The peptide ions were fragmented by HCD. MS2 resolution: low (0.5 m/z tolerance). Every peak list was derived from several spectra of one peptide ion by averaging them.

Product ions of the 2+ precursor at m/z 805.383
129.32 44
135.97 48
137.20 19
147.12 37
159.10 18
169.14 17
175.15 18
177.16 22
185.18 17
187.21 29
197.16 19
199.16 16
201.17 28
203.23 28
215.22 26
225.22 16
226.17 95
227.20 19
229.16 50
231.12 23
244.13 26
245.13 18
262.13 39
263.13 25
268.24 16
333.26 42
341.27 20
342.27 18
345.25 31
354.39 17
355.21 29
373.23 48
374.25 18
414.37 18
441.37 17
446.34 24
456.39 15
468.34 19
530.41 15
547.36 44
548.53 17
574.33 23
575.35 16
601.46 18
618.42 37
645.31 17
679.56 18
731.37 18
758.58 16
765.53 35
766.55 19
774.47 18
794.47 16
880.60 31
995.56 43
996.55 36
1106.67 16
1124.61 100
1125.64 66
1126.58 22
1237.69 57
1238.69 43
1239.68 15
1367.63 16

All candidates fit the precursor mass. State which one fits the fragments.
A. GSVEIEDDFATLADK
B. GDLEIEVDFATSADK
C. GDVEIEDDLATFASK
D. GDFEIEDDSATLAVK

It's A: GSVEIEDDFATLADK. The counts of b and y ions that match are 13 for A, 3 for B, 3 for C and 2 for D.

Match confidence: very high, 99%
Fragment annotation: 147.12 (y1); 226.17 (b3-H2O); 244.13 (b3); 262.13 (y2); 333.26 (y3); 345.25 (a4); 355.21 (b4-H2O); 373.23 (b4); 446.34 (y4); 468.34 (b5-H2O); 530.41 (y5-NH3); 547.36 (y5); 548.53 (y5 M+1); 601.46 (y6-NH3); 618.42 (y6); 765.53 (y7); 766.55 (y7 M+1); 880.60 (y8); 995.56 (y9); 1124.61 (y10); 1125.64 (y10 M+1); 1237.69 (y11); 1238.69 (y11 M+1)